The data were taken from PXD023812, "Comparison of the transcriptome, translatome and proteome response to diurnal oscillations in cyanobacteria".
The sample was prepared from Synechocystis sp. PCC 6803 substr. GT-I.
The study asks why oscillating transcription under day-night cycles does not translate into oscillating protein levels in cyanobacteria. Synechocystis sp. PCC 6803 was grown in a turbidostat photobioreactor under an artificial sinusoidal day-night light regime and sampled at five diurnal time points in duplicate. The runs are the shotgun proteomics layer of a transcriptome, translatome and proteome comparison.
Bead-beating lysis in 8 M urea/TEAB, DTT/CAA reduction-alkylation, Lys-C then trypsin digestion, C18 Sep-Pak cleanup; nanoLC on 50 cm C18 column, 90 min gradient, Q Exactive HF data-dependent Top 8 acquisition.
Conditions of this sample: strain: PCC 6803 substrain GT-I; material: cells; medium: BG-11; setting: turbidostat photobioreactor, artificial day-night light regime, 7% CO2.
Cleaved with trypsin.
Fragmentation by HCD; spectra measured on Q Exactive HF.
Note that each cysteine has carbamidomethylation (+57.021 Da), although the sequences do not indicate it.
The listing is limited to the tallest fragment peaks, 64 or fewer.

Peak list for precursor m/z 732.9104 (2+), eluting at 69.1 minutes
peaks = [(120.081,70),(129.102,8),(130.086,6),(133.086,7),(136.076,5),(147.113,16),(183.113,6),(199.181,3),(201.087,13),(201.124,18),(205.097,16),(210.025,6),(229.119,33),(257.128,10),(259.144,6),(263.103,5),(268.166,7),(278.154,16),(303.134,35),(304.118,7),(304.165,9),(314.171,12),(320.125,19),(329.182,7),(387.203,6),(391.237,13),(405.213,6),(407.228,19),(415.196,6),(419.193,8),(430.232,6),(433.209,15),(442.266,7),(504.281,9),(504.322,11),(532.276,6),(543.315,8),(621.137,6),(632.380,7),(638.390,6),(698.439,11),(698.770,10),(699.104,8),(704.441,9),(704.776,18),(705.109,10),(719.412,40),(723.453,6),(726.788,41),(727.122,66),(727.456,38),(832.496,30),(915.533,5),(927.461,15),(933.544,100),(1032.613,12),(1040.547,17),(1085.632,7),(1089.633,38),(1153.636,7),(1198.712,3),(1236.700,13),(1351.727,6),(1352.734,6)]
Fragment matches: 147.113 (y_1); 278.154 (y_2); 391.237 (y_3); 504.322 (y_4); 632.380 (y_5); 719.412 (y_6); 832.496 (y_7); 933.544 (y_8); 1032.613 (y_9); 1089.633 (y_10); 1236.700 (y_11); 1351.727 (y_12); 229.119 (b_2); 433.209 (b_4); 532.276 (b_5); 129.102 (y_1-H2O); 130.086 (y_1-NH3); 915.533 (y_8-H2O); 415.196 (b_4-H2O); 201.124 (a_2); 405.213 (a_4); 504.281 (a_5); 205.097 (FG internal); 263.103 (DF internal); 304.165 (FGV internal); 320.125 (DFG internal); 329.182 (LSQ internal); 419.193 (DFGV internal); 430.232 (TLSQ internal); 442.266 (LSQL internal); 120.081 (imm. F); 1352.734 (y_12 isotope)
Proposed sequence: LDFGVTLSQLLMK (secure)
PTMs: none
Formula: C67H113N15O19S
Monoisotopic mass: 1463.8058 Da
Mass error: +0.3 ppm
Backbone bonds with an ion: 12 of 12
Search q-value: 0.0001
Taxon: Synechocystis sp.
Measured neutral mass: 1463.806 Da